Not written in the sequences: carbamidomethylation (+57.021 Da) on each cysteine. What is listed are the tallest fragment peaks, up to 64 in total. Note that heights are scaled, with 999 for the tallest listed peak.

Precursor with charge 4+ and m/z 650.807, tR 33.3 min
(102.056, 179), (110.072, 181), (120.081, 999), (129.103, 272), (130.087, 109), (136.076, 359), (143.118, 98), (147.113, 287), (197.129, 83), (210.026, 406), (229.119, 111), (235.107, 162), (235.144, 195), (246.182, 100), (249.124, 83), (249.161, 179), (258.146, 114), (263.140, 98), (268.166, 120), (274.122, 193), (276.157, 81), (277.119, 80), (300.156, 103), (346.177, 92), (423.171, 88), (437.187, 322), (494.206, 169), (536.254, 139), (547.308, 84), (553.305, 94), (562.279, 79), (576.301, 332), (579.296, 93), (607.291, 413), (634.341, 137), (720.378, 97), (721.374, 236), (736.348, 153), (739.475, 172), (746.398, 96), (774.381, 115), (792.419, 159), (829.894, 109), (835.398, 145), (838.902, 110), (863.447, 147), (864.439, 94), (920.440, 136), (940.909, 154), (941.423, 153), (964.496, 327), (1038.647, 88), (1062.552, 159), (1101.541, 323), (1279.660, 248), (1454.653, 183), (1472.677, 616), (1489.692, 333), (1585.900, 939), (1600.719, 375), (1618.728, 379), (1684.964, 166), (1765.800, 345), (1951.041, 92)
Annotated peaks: 147.113 y1+ +K | 276.157 y2+ +E | 547.308 y5+ +SAL | 634.341 y6+ +S | 721.374 y7+ +S | 792.419 y8+ +A | 863.447 y9+ +A | 964.496 y10+ +T | 1101.541 y11+ +H | 1489.692 y14+ +QEM | 1618.728 y15+ +E | 1765.800 y16+ +F | 940.909 y17++ +D | 274.122 b2+ +LC | 437.187 b3+ +Y | 536.254 b4+ +V | 607.291 b5+ +A | 720.378 b6+ +L | 835.398 b7+ +D | 129.103 y1-H2O+ | 130.087 y1-NH3+ | 258.146 y2-H2O+ | 1472.677 y14-NH3+ | 736.348 y14-H2O++ | 1600.719 y15-H2O+ | 579.296 a5+ | 229.119 int. LD | 235.144 int. YV-CO | 249.124 int. FE-CO | 263.140 int. YV | 277.119 int. FE | 300.156 int. ALD | 423.171 int. CYV | 494.206 int. CYVA | 102.056 Imm-E | 110.072 Imm-H | 120.081 Imm-F | 136.076 Imm-Y
Peptide candidates:
- LCYVALDFEQEMHTAASSSALEK, very strong, 99%
Chemical formula: C112H174N28O39S2 | Bonds covered: 17 of 22 | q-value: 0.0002

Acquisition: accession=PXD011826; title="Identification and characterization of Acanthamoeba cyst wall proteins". The sample material stems from Acanthamoeba castellanii str. Neff. Recorded for this sample: strain: Neff; material: purified mature cyst walls. Proteolysis: trypsin.